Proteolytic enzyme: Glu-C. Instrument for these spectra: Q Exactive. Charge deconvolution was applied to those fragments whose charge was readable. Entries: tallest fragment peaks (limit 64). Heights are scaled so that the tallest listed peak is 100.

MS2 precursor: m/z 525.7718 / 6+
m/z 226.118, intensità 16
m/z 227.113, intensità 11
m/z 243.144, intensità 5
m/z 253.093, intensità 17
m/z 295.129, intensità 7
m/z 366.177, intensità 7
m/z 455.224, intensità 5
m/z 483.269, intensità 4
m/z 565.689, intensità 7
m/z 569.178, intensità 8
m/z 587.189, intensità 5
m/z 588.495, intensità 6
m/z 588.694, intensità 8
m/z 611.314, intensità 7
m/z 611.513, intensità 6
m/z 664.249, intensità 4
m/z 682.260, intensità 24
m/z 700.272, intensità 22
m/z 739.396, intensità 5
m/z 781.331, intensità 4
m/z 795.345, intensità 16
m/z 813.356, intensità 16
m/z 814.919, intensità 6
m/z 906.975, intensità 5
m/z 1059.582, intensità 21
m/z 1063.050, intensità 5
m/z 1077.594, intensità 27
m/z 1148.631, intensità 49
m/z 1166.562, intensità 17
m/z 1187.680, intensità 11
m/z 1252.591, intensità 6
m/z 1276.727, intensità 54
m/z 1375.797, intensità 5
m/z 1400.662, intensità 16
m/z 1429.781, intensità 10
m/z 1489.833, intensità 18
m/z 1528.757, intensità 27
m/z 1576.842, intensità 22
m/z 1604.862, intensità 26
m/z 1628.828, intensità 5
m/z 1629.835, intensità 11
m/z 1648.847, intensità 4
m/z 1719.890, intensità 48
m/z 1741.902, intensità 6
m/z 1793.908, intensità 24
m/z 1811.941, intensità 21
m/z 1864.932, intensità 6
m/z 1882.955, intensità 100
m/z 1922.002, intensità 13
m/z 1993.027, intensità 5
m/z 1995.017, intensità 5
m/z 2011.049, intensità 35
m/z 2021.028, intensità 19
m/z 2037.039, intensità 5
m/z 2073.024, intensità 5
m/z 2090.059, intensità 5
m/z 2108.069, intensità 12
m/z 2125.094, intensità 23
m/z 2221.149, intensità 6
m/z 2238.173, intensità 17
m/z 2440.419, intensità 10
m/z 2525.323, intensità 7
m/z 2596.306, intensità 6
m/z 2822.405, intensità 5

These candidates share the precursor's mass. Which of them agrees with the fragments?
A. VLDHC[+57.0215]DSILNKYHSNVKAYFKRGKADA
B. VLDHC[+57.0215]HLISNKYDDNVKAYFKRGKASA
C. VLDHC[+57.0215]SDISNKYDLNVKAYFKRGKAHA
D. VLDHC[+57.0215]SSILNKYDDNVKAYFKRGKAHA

D, i.e. VLDHC[+57.0215]SSILNKYDDNVKAYFKRGKAHA. In terms of matched b and y ions, the counts are 2 for A, 2 for B, 10 for C and 16 for D.

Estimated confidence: 99%
Fragment matches:
227.113 y2
483.269 y5
1077.594 y9
1148.631 y10
1276.727 y11
1375.797 y12
1489.833 y13
1604.862 y14
1719.890 y15
1882.955 y16
2011.049 y17
2125.094 y18
1063.050 y18++
2238.173 y19
2525.323 y22
2822.405 y24
1864.932 y16-H2O
1993.027 y17-H2O
2108.069 y18-NH3
2221.149 y19-NH3
781.331 b7-H2O
243.144 internal NK
253.093 internal DH
366.177 internal LDH